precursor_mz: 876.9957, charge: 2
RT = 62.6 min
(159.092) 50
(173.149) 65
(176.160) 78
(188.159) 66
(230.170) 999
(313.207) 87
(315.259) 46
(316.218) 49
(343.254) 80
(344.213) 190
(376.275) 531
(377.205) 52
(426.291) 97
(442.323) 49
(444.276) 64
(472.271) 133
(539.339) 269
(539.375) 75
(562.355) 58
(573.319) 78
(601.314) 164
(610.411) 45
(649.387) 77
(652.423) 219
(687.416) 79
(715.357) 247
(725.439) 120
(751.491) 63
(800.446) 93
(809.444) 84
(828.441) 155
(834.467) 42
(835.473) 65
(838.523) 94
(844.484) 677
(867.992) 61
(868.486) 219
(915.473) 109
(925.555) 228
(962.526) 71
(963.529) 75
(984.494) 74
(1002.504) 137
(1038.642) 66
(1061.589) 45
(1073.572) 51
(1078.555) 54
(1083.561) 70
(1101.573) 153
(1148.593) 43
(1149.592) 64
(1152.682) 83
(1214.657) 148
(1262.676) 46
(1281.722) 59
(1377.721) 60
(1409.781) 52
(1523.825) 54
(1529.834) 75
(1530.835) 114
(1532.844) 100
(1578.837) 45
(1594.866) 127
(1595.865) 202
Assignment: [TMT6plex]-NQENISSVLYK[TMT6plex] [50%]; alternatively [TMT6plex]-NQENLSSVLYK[TMT6plex] [50%]
The sequence fits with Ile and with Leu.
Measured neutral mass: 1751.977 Da
Labelled peaks (top candidate): 376.275 -> y1+, 539.339 -> y2+, 652.423 -> y3+, 751.491 -> y4+, 838.523 -> y5+, 925.555 -> y6+, 1038.642 -> y7+, 1152.682 -> y8+, 1281.722 -> y9+, 1409.781 -> y10+, 344.213 -> b1+, 472.271 -> b2+, 601.314 -> b3+, 715.357 -> b4+, 828.441 -> b5+, 915.473 -> b6+, 1002.504 -> b7+, 1101.573 -> b8+, 1214.657 -> b9+, 1377.721 -> b10+, 984.494 -> b7-H2O+, 1083.561 -> b8-H2O+, 316.218 -> a1+, 444.276 -> a2+, 573.319 -> a3+, 800.446 -> a5+, 1073.572 -> a8+, 867.992 -> parent-H2O++, 868.486 -> parent-NH3++, 230.170 -> tag ion
Apparently also in the isolation window: [TMT6plex]-M[Oxidation]LLADQGQSWK[TMT6plex] (2+, m/z 875.97): 562.355 -> y2+, 649.387 -> y3+, 834.467 -> y5+, 962.526 -> y6+, 1148.593 -> y8+

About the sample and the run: This sample is of Equus caballus origin. The sample: strain: Warmblood; material: gluteus medius muscle; mixed groups: myofibrillar myopathy and control horses in one TMT10 set; extract: RIPA buffer protein extract, tryptic peptides. Cleaved with trypsin. Data were collected on Q Exactive HF.